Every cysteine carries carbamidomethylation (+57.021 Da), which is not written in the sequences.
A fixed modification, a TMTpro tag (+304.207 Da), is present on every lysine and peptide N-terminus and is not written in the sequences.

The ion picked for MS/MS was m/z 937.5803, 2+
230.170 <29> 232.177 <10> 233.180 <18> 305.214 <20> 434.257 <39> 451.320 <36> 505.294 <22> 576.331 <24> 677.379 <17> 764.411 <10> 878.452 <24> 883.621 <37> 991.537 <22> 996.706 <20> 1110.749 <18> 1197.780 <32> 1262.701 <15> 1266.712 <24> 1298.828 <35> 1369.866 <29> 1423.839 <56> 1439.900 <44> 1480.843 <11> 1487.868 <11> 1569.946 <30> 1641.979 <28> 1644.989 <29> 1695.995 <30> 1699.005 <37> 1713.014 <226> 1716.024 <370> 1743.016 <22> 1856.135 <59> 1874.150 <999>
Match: EAATSNLKK
Estimated probability: 0.99
PTMs: only the fixed ones
Theoretical neutral mass: 1873.1454 Da
Precursor mass error: +0.3 ppm
Explained intensity: 59%
Bond coverage: 8 of 8
Order not shown by the fragments: none
Annotated peaks:
* 451.32 = y1
* 883.62 = y2
* 996.71 = y3
* 1110.75 = y4
* 1197.78 = y5
* 1298.83 = y6
* 1369.87 = y7
* 434.26 = b1
* 505.29 = b2
* 576.33 = b3
* 677.38 = b4
* 764.41 = b5
* 878.45 = b6
* 991.54 = b7
* 1423.84 = b8
* 1874.15 = parent
* 305.21 = tag ion

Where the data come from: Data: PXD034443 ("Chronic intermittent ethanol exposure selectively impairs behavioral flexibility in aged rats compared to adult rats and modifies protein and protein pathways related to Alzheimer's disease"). The origin of the sample is Rattus norvegicus. Sample details: material: hippocampus; time: aged (70 weeks old at start); tmt mix: ethanol gavage and water gavage rats; fraction: 9. The protease used was trypsin. These spectra were measured on Q Exactive HF.